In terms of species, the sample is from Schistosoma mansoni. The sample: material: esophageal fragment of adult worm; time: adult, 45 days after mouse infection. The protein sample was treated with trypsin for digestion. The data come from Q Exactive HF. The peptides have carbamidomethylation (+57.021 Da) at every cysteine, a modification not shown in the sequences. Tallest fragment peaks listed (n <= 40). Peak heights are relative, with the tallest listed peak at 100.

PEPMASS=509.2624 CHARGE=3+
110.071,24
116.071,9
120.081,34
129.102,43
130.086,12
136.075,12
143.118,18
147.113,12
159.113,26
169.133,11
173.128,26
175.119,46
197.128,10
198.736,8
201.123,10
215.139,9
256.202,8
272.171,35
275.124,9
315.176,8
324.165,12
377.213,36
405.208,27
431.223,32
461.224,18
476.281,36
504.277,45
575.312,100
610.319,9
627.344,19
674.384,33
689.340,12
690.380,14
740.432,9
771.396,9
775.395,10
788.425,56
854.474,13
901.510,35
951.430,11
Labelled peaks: 175.119 y1 +R, 377.213 y3 +TT, 476.281 y4 +V, 690.380 y6 +DV, 324.165 b3 +SVH, 461.224 b4 +H, 689.340 b6 +VE, 951.430 b8 +FD, 159.113 a2, 110.071 imm(H), 120.081 imm(F)
ID: SVHHVEFDVVTTR 99%
Modifications: none
Matched intensity: 30%
Backbone bonds with an ion: 8 of 12
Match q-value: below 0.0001
Species: Schistosoma mansoni
Likely interfering peptide: STKNPVINVAVTER, 3+, precursor 509.95. Ions: 405.208 y3, 431.223 b4, 504.277 y4, 575.312 y5, 627.344 b6, 674.384 y6, 740.432 b7, 788.425 y7, 854.474 b8, 901.510 y8